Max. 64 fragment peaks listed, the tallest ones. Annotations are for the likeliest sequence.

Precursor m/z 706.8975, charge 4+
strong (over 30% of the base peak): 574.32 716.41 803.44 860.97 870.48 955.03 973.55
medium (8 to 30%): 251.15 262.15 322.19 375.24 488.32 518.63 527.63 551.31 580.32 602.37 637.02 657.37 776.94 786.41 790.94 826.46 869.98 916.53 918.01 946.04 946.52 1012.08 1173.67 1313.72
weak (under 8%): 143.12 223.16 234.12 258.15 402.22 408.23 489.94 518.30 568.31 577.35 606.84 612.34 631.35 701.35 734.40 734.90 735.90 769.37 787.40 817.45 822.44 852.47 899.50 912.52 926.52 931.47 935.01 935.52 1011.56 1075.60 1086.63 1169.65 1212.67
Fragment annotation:
mz,ion
262.15,y2+ +SR
375.24,y3+ +L
488.32,y4+ +L
602.37,y5+ +N
716.41,y6+ +N
803.44,y7+ +S
402.22,y7++
916.53,y8+ +L
973.55,y9+ +G
1086.63,y10+ +L
1173.67,y11+ +S
251.15,b2+ +LH
322.19,b3+ +A
577.35,b6+ +LAA
408.23,b8++ +HT
1075.60,b10+ +FL
1212.67,b11+ +H
606.84,b11++
1313.72,b12+ +T
657.37,b12++
734.40,b14++ +PG
489.94,b14+++
790.94,b15++ +L
527.63,b15+++
826.46,b16++ +A
551.31,b16+++
869.98,b17++ +S
580.32,b17+++
926.52,b18++ +L
955.03,b19++ +G
637.02,b19+++
1011.56,b20++ +L
817.45,b24+++
786.41,y7-NH3+
899.50,y8-NH3+
860.97,b17-H2O++
946.04,b19-H2O++
223.16,a2+
258.15,SLG internal
734.90,b14++ isotope
870.48,b17++ isotope
Possible sequences:
* LHALAAHTFLHTPGLASLGLSNNLLSR - confident, 99%
Mods: none | Molecular formula: C127H206N38O35 | Precursor mass error: +3.6 ppm | Explained intensity: 80% | Cleavages seen: 19 of 26 | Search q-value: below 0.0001 | Observed mass: 2823.561 Da | Order not shown by the fragments: L1-H2, L4-A6, H7-T8, F9-L10, P13-G14, S26-R27

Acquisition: Protein digestion was performed with trypsin. The peptide ions were fragmented by HCD; the mass spectrometer was Orbitrap Fusion Lumos.